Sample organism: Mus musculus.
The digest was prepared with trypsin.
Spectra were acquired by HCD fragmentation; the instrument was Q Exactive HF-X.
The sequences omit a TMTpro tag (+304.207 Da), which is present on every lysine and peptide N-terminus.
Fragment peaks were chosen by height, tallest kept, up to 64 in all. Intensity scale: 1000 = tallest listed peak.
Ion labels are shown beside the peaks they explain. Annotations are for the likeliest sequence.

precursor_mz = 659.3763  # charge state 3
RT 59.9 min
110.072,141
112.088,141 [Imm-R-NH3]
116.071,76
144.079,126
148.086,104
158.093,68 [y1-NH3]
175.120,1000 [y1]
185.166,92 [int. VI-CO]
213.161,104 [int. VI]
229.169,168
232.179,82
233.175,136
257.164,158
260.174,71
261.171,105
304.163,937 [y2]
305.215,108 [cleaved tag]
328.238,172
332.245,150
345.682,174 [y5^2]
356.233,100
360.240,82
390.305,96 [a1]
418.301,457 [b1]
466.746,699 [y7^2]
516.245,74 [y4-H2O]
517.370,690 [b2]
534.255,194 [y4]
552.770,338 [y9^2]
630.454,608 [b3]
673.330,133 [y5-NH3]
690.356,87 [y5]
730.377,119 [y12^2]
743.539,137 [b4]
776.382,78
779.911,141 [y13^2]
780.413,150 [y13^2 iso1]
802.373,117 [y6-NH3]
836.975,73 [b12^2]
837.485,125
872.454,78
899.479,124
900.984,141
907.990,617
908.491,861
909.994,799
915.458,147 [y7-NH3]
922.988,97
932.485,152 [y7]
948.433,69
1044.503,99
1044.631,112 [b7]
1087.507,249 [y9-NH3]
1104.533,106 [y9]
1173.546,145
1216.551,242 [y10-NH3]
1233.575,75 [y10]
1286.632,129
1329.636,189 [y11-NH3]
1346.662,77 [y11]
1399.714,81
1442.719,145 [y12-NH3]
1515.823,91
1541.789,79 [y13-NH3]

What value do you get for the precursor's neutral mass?
Applying (m/z − 1.00728) × 3 yields 1975.107 Da.

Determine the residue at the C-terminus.
Arginine (R).

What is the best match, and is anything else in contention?
LVIIEGDLERTEER (firm, 99%)

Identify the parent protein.
Tropomyosin alpha-3 chain (Tpm3, P21107), residues 170 to 183 (shared; other genes: 1).

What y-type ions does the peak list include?
y1, y2, y4, y5, y7, y9, y10, y11, y12 and y13.

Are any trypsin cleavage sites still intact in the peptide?
Number missed: 1, directly after R10.

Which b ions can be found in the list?
b1, b2, b3, b4, b7 and b12.